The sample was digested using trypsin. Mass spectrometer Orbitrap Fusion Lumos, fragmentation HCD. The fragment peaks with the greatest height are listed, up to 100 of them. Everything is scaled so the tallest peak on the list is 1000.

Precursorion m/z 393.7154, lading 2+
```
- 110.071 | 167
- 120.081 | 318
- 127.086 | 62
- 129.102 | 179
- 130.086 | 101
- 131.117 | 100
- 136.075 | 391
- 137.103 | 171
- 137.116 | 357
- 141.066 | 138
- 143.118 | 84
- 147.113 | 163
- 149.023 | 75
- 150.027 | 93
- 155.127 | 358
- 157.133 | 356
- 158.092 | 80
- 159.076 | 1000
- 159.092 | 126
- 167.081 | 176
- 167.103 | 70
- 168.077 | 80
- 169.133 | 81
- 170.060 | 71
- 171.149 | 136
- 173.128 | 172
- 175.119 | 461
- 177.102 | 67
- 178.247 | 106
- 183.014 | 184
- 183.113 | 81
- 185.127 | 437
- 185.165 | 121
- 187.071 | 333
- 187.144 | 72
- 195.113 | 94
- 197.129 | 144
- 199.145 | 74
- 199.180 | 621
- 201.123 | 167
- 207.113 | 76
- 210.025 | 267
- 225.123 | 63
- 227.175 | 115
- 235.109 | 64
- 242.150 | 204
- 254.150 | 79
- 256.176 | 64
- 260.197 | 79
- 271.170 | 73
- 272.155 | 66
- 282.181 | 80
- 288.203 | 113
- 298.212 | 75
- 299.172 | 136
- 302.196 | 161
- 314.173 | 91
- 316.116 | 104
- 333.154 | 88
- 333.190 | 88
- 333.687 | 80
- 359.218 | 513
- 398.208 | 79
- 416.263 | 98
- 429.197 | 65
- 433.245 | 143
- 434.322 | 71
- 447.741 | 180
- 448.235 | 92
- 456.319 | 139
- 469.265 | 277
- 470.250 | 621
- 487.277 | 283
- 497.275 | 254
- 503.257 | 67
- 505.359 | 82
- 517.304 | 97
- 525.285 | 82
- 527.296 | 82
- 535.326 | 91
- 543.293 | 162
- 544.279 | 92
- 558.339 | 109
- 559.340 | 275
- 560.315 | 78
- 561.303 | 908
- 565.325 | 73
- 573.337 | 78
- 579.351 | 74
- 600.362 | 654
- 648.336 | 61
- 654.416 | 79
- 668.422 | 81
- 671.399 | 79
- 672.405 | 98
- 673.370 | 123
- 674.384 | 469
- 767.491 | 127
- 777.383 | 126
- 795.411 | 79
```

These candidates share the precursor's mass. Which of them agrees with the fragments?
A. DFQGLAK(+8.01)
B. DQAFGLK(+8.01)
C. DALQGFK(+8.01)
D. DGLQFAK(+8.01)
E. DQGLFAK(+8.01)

Answer: C
Compare the matched b and y ions: 2 for A, 2 for B, 7 for C, 2 for D and 2 for E.

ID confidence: confident
Fragment assignments:
* 155.13 = y1
* 302.20 = y2
* 359.22 = y3
* 487.28 = y4
* 600.36 = y5
* 671.40 = y6
* 187.07 = b2
* 137.12 = y1-H2O
* 469.27 = y4-H2O
* 470.25 = y4-NH3
* 159.08 = a2
* 299.17 = internal-LQG
* 333.15 = internal-QGF
* 120.08 = immonium F